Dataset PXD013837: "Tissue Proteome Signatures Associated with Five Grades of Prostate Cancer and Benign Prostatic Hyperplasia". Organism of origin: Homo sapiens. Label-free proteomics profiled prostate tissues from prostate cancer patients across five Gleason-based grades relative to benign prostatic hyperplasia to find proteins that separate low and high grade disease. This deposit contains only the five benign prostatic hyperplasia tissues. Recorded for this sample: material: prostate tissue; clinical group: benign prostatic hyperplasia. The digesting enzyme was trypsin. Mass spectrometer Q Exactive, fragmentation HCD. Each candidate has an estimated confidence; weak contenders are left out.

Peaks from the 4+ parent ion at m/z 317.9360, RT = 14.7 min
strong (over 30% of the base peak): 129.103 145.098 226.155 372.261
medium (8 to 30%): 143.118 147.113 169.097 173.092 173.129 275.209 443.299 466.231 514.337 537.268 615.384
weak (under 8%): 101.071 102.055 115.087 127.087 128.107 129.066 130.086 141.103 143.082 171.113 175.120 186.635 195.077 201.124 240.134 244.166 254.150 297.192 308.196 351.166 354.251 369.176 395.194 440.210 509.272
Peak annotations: y1-H2O (129.103), y3 (372.261), b5-H2O (537.268), y4 (443.299), b4-H2O (466.231), y5 (514.337), y1 (147.113), y6 (615.384), y2 (275.209), a1 (102.055), int KPA (297.192), b3-H2O (369.176), y1-NH3 (130.086), int AAP (240.134), y6^2 (308.196), y3-H2O (354.251), y3^2 (186.635)
Rank 1: EEKPAVTAAPKK
ID confidence: confident, 99%
Monoisotopic mass: 1267.7136 Da | Mass error: +1.0 ppm | Backbone bonds with an ion: 6 of 11 | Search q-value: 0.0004 | Protein's organism: Homo sapiens | Order taken from the database: E1-V6